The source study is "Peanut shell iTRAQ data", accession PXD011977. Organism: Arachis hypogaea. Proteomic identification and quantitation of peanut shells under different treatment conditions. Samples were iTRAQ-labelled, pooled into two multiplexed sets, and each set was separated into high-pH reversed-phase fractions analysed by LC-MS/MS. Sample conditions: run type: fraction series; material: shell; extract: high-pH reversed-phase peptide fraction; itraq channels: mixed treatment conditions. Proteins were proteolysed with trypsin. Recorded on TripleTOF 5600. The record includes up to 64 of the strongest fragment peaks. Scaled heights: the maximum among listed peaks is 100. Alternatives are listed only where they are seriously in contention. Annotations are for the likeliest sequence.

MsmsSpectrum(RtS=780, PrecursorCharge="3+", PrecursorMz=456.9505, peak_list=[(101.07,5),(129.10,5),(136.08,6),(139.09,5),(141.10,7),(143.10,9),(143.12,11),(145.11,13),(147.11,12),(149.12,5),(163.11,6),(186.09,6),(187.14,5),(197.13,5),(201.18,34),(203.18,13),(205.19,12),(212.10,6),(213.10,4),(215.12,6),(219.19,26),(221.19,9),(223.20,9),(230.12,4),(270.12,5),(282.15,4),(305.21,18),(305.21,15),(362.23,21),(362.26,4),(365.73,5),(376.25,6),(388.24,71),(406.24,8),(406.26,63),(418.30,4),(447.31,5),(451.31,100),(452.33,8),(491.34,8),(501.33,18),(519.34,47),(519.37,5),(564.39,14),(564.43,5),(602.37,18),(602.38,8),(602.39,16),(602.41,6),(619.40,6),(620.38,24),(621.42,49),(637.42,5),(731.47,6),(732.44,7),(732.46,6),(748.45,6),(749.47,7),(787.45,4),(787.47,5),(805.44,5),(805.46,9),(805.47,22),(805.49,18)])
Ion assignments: y1 at 451.31, y2 at 564.39, y3 at 621.42, y4 at 749.47, b1 at 406.26, b2 at 519.34, b3 at 620.38, b5 at 805.47, y4-NH3 at 732.44, b2-H2O at 501.33, b3-H2O at 602.38, b5-H2O at 787.45, a2 at 491.34, cleaved tag at 305.21
Best candidate: [iTRAQ8plex]-TLTQGLK[iTRAQ8plex] (very strong)
Modifications: an iTRAQ 8-plex tag on the N-terminus and an iTRAQ 8-plex tag on K7
Theoretical neutral mass: 1367.8598 Da
Backbone bonds with an ion: 6 of 6
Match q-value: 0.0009
Measured neutral mass: 1367.830 Da
Stretches of unproven order: none